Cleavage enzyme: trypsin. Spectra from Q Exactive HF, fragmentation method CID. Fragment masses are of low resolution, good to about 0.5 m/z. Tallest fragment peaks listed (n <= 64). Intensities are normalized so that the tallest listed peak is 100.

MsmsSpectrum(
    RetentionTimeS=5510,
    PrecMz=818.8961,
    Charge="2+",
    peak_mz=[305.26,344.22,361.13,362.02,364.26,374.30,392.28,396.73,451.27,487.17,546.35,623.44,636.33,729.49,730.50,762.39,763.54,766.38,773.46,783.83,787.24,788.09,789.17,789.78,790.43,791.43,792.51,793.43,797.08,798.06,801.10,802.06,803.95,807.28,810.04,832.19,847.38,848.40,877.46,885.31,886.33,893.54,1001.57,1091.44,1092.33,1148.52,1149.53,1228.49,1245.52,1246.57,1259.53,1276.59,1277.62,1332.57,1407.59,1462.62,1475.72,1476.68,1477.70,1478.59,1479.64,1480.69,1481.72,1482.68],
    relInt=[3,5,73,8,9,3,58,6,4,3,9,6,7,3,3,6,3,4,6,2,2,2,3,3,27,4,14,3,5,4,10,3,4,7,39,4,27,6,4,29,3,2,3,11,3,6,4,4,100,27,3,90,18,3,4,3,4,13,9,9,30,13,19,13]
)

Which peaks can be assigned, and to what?
* 361.13 = y_2
* 636.33 = y_4
* 847.38 = y_6
* 1091.44 = y_8
* 1148.52 = y_9
* 1245.52 = y_10
* 623.44 = y_10^2+
* 392.28 = b_1
* 546.35 = b_3
* 790.43 = b_5
* 1001.57 = b_7
* 1276.59 = b_9
* 1462.62 = b_10
* 344.22 = y_2-17
* 1228.49 = y_10-17
* 773.46 = b_5-17
* 1259.53 = b_9-17
* 364.26 = a_1
* 810.04 = precursor-18^2+
* 362.02 = y_2 iso1
* 791.43 = b_5 iso1
* 848.40 = y_6 iso1
* 1092.33 = y_8 iso1
* 1149.53 = y_9 iso1
* 1246.57 = y_10 iso1
* 1277.62 = b_9 iso1

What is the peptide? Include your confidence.
(+304.21)-SPGPFPNC(+57.02)DWR
How sure: 0.99

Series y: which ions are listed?
y2, y4, y6, y8, y9 and y10.

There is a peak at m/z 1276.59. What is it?
m/z 1276.59 = b_9; the first 9 residues (SPGPFPNCD), charge 1+.

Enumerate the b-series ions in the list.
b1, b3, b5, b7, b9 and b10.

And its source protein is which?
Mediator of RNA polymerase II transcription subunit 23 (MED23, Q9ULK4), residues 1083 to 1093.